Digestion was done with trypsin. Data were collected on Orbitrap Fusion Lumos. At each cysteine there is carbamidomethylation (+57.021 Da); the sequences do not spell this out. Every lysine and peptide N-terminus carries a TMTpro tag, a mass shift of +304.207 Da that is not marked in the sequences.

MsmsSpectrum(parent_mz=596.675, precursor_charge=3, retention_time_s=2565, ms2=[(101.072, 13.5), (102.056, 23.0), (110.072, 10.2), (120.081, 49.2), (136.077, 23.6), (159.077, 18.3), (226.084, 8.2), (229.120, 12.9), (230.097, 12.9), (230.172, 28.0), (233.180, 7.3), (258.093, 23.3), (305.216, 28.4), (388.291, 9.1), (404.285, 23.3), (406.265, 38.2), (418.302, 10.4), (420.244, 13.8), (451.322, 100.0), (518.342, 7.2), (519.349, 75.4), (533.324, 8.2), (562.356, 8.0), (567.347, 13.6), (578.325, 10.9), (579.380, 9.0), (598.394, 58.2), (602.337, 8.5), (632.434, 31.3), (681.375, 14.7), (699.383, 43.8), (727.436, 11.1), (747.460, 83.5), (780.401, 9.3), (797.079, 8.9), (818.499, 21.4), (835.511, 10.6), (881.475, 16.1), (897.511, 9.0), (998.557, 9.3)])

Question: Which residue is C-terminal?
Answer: Lysine, symbol K.

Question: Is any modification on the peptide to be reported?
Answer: None to report.

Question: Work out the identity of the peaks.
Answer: 451.322 y1, 747.460 b4, 519.349 b2, 598.394 y2, 120.081 immonium F, 406.265 b1, 632.434 b3, 305.216 cleaved tag, 102.056 immonium E, 818.499 b5, 229.120 int. LD, 727.436 y3

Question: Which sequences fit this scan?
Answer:
1) TLLDANEEFK: secure

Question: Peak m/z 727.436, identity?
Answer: The peak at m/z 727.436 is y3: the last 3 residues (EFK), charge 1+.